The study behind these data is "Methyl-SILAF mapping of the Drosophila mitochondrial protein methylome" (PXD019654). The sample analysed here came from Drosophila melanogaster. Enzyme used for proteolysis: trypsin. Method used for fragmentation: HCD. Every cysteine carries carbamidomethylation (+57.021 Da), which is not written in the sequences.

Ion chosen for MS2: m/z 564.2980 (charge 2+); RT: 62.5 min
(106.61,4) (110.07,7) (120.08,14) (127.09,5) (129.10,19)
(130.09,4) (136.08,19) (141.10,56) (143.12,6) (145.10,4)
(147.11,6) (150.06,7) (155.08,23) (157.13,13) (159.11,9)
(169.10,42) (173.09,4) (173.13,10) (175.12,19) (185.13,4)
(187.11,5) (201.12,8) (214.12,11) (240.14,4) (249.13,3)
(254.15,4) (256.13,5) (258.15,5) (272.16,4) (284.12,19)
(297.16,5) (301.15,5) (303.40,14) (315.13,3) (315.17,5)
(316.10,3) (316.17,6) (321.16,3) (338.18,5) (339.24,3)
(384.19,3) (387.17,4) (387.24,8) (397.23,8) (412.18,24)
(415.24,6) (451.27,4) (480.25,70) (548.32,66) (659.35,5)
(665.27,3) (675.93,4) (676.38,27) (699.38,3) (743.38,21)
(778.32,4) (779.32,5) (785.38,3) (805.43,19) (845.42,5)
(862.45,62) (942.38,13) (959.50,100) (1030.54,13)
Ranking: {"PAPGEQPLYR": "secure"}
Mods: none
Elemental formula: C51H78N14O15
Explained intensity: 67%
From protein: Congested-like trachea protein (colt, Q9VQG4)
Location: 49-58
Species: Drosophila melanogaster
Measured neutral mass: 1126.581 Da
Order not shown by the fragments: none
Assigned peaks: [(175.12, "y1+"), (338.18, "y2+"), (451.27, "y3+"), (548.32, "y4+"), (676.38, "y5+"), (805.43, "y6+"), (862.45, "y7+"), (959.50, "y8+"), (480.25, "y8++"), (1030.54, "y9+"), (169.10, "b2+"), (321.16, "y2-NH3+"), (659.35, "y5-NH3+"), (845.42, "y7-NH3+"), (141.10, "a2+"), (127.09, "internal PG-CO"), (155.08, "internal PG"), (284.12, "internal PGE"), (315.13, "internal GEQ"), (412.18, "internal PGEQ"), (136.08, "Imm-Y")]